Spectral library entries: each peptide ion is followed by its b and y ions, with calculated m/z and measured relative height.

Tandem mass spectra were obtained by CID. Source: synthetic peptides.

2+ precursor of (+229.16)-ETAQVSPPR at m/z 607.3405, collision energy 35
175.119	3	y1
272.172	4	y2
359.213	28	b1
369.224	26	y3
377.714	2	y7++
456.257	23	y4
460.260	15	b2
531.298	18	b3
555.325	14	y5
659.356	46	b4
683.383	12	y6
754.421	20	y7
758.425	45	b5
845.457	100	b6
855.468	51	y8
942.509	3	b7
1039.562	6	b8

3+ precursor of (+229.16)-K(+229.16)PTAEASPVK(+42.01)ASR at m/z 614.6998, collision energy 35
175.119	3	y1
252.150	3	y4++
262.151	3	y2
294.218	33	b1++
301.685	4	y5++
333.188	5	y3
342.744	5	b2++
350.211	10	y6++
393.268	16	b3++
393.727	4	y7++
429.246	31	y8++
493.308	71	b5++
493.767	39	y9++
503.294	18	y4
529.285	60	y10++
572.342	100	b7++
579.809	20	y11++
587.428	83	b1
602.362	30	y5
620.869	3	b8++
628.336	9	y12++
670.403	25	b9++
684.481	7	b2
699.415	78	y6
755.456	40	b10++
785.529	7	b3
786.447	43	y7
790.974	13	b11++
834.490	39	b12++
856.566	11	b4
857.484	49	y8
985.608	5	b5
986.527	21	y9
1056.645	7	b6
1057.564	14	y10
1143.677	9	b7
1158.611	3	y11
1255.664	43	y12

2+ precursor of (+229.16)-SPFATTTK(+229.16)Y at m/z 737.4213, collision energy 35
317.202	38	b1
414.255	1	b2
539.339	14	y2
561.323	13	b3
579.324	4	y8++
632.361	27	b4
640.387	15	y3
646.884	60	b8++
741.434	8	y4
834.456	6	b6
842.482	27	y5
913.519	19	y6
935.504	6	b7
1060.588	7	y7
1157.640	100	y8

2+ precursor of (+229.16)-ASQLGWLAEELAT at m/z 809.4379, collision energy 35
301.207	8	b1
516.298	17	b3
562.272	17	y5
629.382	33	b4
633.309	17	y6
686.403	33	b5
746.393	42	y7
872.483	100	b6
985.567	67	b7
989.494	8	y9
1056.604	42	b8
1102.578	8	y10
1185.646	25	b9
1314.689	33	b10
1317.668	8	y12
1427.773	17	b11

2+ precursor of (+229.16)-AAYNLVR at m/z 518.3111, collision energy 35
175.119	49	y1
274.187	6	y2
301.207	19	b1
368.211	2	y6++
372.244	18	b2
387.271	5	y3
501.314	15	y4
535.308	10	b3
649.351	68	b4
664.378	12	y5
735.415	33	y6
762.435	100	b5
861.503	96	b6